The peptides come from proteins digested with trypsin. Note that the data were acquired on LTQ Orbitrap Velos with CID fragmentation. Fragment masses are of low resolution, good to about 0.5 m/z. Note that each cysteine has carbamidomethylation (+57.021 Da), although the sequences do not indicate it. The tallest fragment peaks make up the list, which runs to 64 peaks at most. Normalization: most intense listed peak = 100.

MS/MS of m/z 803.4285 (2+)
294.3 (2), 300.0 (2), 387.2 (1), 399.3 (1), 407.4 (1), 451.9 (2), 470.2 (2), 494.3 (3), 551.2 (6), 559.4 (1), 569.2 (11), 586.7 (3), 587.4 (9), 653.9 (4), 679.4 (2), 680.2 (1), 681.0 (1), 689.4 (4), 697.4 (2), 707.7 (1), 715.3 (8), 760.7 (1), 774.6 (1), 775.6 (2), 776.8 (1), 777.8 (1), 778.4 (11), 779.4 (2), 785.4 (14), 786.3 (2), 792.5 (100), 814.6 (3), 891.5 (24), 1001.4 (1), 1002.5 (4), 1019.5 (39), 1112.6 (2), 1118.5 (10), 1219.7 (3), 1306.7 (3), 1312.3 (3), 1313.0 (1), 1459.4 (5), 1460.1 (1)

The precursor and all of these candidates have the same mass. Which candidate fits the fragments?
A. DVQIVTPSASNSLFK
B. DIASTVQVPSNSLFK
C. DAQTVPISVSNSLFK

Answer: B

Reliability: 99%
What each peak is: y2 = 294.3 | y4 = 494.3 | y7 = 792.5 | y8 = 891.5 | y9 = 1019.5 | y10 = 1118.5 | y11 = 1219.7 | y12 = 1306.7 | y12(2+) = 653.9 | y13(2+) = 689.4 | b6 = 587.4 | b7 = 715.3 | b8 = 814.6 | b11 = 1112.6 | y9-NH3 = 1002.5 | b5-H2O = 470.2 | b6-H2O = 569.2 | b7-H2O = 697.4